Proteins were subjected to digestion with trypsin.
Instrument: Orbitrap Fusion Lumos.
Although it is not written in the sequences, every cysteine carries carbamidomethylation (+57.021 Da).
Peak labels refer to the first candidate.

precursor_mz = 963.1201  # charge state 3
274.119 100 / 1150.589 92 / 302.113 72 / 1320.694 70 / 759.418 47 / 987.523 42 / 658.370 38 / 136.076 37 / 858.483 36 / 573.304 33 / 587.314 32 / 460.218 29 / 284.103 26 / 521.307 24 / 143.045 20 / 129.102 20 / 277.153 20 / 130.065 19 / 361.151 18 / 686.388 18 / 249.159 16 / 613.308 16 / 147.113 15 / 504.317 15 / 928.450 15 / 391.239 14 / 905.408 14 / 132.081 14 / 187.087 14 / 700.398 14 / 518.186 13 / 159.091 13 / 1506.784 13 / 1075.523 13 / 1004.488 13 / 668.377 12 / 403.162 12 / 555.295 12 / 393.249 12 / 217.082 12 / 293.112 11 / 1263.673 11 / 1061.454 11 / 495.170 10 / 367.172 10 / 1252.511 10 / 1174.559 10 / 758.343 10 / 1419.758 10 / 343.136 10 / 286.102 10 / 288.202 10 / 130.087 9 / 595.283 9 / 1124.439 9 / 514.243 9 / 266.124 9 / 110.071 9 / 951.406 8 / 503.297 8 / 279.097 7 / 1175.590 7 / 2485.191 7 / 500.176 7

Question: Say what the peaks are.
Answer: imm(H) (110.071), y1-H2O (129.102), y1-NH3 (130.087), imm(Y) (136.076), y1 (147.113), imm(W) (159.091), internal-TD (217.082), internal-IY-CO (249.159), internal-HQ (266.124), a2 (274.119), internal-IY (277.153), internal-DY (279.097), b2-H2O (284.103), internal-YE (293.112), b2 (302.113), internal-THQ (367.172), y3 (393.249), b3 (403.162), internal-TDYD (495.170), b4-H2O (500.176), y4-H2O (503.297), internal-THQF (514.243), b4 (518.186), y4 (521.307), y5 (658.370), y6 (759.418), y7 (858.483), y8 (987.523), y9 (1150.589), b10 (1252.511), y10 (1263.673), y11 (1320.694), y12 (1419.758), y13 (1506.784), y21 (2485.191)

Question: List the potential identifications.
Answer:
1. DWTDYDEKAQESVGIYEVTHQFVK (almost certain)